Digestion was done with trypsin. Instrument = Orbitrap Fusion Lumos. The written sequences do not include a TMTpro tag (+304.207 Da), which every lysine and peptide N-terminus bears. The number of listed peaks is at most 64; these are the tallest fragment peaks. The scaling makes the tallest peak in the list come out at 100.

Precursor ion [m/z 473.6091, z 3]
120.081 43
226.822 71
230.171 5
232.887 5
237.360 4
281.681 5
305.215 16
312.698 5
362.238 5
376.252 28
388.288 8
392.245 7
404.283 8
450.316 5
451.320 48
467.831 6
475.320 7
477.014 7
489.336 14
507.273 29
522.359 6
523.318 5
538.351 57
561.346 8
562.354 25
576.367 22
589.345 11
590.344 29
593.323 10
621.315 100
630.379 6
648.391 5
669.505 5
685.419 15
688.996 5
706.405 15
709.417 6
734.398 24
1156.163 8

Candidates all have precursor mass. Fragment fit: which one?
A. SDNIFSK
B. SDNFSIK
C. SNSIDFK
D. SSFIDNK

A; SDNIFSK. b and y ions that find a matching peak: 7 for A, 4 for B, 4 for C and 2 for D.

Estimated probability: 0.99
Fragment annotation:
y1 451.32
y2 538.35
y3 685.42
b1 392.25
b2 507.27
b3 621.32
b4 734.40
a3 593.32
a4 706.41
imm F 120.08
tag ion 305.22